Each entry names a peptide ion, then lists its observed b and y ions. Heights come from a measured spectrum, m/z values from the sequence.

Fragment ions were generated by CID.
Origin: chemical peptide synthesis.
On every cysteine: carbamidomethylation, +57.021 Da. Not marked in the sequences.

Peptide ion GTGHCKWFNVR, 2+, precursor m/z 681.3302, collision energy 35
* [257.0974, 0.01] "b_5^2"
* [274.1874, 0.05] "y_2"
* [353.1568, 0.18] "b_4"
* [388.2303, 0.18] "y_3"
* [414.1845, 0.04] "b_7^2"
* [425.2401, 0.02] "y_6^2"
* [487.7187, 0.06] "b_8^2"
* [505.2555, 0.07] "y_7^2"
* [513.1874, 0.39] "b_5"
* [535.2987, 0.57] "y_4"
* [544.7402, 0.02] "b_9^2"
* [573.7849, 0.37] "y_8^2"
* [594.2744, 0.10] "b_10^2"
* [602.2957, 0.70] "y_9^2"
* [641.2824, 0.55] "b_6"
* [652.8195, 0.09] "y_10^2"
* [721.3780, 1.00] "y_5"
* [827.3617, 0.14] "b_7"
* [849.4730, 0.58] "y_6"
* [974.4301, 0.15] "b_8"
* [1009.5037, 0.83] "y_7"
* [1088.4730, 0.05] "b_9"
* [1146.5625, 0.03] "y_8"
* [1187.5415, 0.20] "b_10"
* [1203.5840, 0.02] "y_9"

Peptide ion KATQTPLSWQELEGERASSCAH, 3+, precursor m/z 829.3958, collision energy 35
* [301.1870, 0.02] "b_3"
* [314.1767, 0.01] "b_6^2"
* [387.1445, 0.03] "y_3"
* [394.6770, 0.04] "y_7^2"
* [414.2347, 0.02] "b_8^2"
* [429.2456, 0.03] "b_4"
* [459.1983, 0.02] "y_8^2"
* [474.1765, 0.05] "y_4"
* [487.7091, 0.08] "y_9^2"
* [507.2744, 0.02] "b_9^2"
* [530.2933, 0.05] "b_5"
* [552.2303, 0.04] "y_10^2"
* [561.2086, 0.05] "y_5"
* [571.3036, 0.02] "b_10^2"
* [608.7724, 0.07] "y_11^2"
* [627.3461, 0.04] "b_6"
* [632.2457, 0.07] "y_6"
* [635.8250, 0.04] "b_11^2"
* [673.2937, 0.04] "y_12^2"
* [692.3670, 0.05] "b_12^2"
* [737.3230, 0.09] "y_13^2"
* [740.4301, 0.06] "b_7"
* [756.8883, 0.09] "b_13^2"
* [785.3990, 0.07] "b_14^2"
* [788.3468, 0.11] "y_7"
* [849.9203, 0.02] "b_15^2"
* [873.8787, 0.12] "y_15^2"
* [917.3894, 0.03] "y_8"
* [927.9709, 0.10] "b_16^2"
* [930.4207, 0.11] "y_16^2"
* [963.4894, 0.07] "b_17^2"
* [974.4108, 0.15] "y_9"
* [978.9471, 1.00] "y_17^2"
* [1007.0054, 0.16] "b_18^2"
* [1013.5414, 0.05] "b_9"
* [1029.4709, 0.37] "y_18^2"
* [1050.5215, 0.08] "b_19^2"
* [1093.5002, 0.10] "y_19^2"
* [1103.4535, 0.16] "y_10"
* [1130.5367, 0.16] "b_20^2"
* [1141.6000, 0.06] "b_10"
* [1144.0240, 0.20] "y_20^2"
* [1166.0553, 0.59] "b_21^2"
* [1179.5426, 0.37] "y_21^2"
* [1216.5375, 0.07] "y_11"
* [1270.6426, 0.06] "b_11"
* [1345.5801, 0.05] "y_12"
* [1383.7267, 0.02] "b_12"
* [1473.6387, 0.02] "y_13"
* [1512.7693, 0.02] "b_13"

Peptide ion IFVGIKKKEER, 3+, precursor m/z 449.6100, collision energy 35
* [175.1190, 0.01] "y_1"
* [261.1598, 0.07] "b_2"
* [304.1616, 0.03] "y_2"
* [409.2481, 0.02] "y_6^2"
* [417.2496, 0.01] "b_4"
* [457.8129, 0.01] "b_8^2"
* [465.7902, 0.02] "y_7^2"
* [494.3009, 0.24] "y_8^2"
* [522.3342, 0.01] "b_9^2"
* [543.8351, 1.00] "y_9^2"
* [561.2991, 0.02] "y_4"
* [617.3693, 0.16] "y_10^2"